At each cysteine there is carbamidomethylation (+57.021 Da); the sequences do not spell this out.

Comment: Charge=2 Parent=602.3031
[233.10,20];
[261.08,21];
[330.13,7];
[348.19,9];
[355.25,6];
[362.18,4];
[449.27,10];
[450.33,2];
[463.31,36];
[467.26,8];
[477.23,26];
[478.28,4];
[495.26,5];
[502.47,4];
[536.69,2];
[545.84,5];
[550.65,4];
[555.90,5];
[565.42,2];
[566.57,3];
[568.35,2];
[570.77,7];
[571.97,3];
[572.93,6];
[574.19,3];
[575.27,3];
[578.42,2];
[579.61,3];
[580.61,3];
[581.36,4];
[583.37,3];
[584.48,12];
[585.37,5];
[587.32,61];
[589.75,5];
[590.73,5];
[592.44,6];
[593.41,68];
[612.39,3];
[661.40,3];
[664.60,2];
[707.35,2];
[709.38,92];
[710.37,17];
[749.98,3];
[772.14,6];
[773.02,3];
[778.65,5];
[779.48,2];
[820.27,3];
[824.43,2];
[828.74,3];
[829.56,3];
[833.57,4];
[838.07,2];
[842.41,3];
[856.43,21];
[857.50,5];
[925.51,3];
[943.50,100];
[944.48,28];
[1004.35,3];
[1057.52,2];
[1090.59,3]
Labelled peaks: 362.18 (y(3)), 612.39 (y(5)), 709.38 (y(6)), 355.25 (y(6)++), 856.43 (y(7)), 943.50 (y(8)), 1090.59 (y(9)), 545.84 (y(9)++), 261.08 (b(2)), 348.19 (b(3)), 495.26 (b(4)), 592.44 (b(5)), 842.41 (b(7)), 1057.52 (b(9)), 925.51 (y(8)-H2O), 463.31 (y(8)-H2O++), 330.13 (b(3)-H2O), 477.23 (b(4)-H2O), 661.40 (b(6)-H2O), 824.43 (b(7)-H2O), 233.10 (a(2)), 467.26 (a(4)), 593.41 (precursor-H2O++), 710.37 (y(6) M+1), 857.50 (y(7) M+1), 944.48 (y(8) M+1)
Top hit: LFSFPSYSQK
Estimated probability: 0.99
Alternatives: nothing close
PTMs: none; Elemental formula: C58H82N12O16; Calculated mass: 1202.5972 Da; Matched intensity: 71%; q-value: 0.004; From protein: DNA topoisomerase 2-beta (TOP2B, Q02880); Organism: Homo sapiens; Precursor neutral mass: 1202.592 Da; Order taken from the database: S6-Y7, S8-Q9

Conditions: Source species: Homo sapiens. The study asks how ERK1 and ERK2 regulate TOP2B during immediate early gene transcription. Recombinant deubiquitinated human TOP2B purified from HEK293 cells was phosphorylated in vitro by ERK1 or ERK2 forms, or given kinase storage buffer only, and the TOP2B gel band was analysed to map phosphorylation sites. Sample details: strain: HEK293 (protein source); material: recombinant deubiquitinated TOP2B protein, gel band; method: nano C18 LC-MS/MS, LTQ-Orbitrap Velos Pro, CID top-10. Digestion: trypsin. Fragmentation was done with CID. Fragment m/z values are accurate only to about 0.5.